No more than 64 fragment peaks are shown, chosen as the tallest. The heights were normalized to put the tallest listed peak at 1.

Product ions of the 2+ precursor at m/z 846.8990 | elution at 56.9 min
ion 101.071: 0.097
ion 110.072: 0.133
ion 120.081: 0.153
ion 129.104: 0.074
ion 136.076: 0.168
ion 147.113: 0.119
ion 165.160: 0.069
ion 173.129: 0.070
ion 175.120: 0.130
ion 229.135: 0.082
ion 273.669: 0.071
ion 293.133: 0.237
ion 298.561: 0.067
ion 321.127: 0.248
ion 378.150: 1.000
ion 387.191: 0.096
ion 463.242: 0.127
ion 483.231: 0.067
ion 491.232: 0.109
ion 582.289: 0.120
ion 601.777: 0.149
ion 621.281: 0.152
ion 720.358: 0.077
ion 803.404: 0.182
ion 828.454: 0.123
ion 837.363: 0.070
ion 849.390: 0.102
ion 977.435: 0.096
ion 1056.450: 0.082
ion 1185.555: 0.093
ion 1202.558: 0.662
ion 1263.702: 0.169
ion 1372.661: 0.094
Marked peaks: 147.113 is y1 +K; 621.281 is y5; 849.390 is y7 +EV; 977.435 is y8 +Q; 1202.558 is y10 +PQ; 601.777 is y10^2; 1372.661 is y12 +GL; 321.127 is b2 +[Acetyl]-MF; 378.150 is b3 +G; 491.232 is b4 +L; 129.104 is y1-18; 387.191 is y3-18; 293.133 is a2; 463.242 is a4; 582.289 is int PQQEV; 101.071 is Q immonium; 120.081 is F immonium
Top hit: [Acetyl]-MFGLPQQEVSEEEK
ID confidence: 99%
Modified residues: acetylation on the N-terminus | Molecular formula: C73H113N17O27S | Precursor error: +7.2 ppm | Share of listed intensity explained: 69% | Bonds covered: 7 of 13 | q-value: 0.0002 | Source protein: Mitochondrial import receptor subunit TOM5 (TOM5, P80967) | Residues: 1-14 | Neutral mass: 1691.783 Da | Order not shown by the fragments: M1-F2, P5-Q6, E8-V9, S10-E13

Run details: Biological source: Saccharomyces cerevisiae. Enzymatic digestion was performed using trypsin. Fragmentation was carried out by HCD.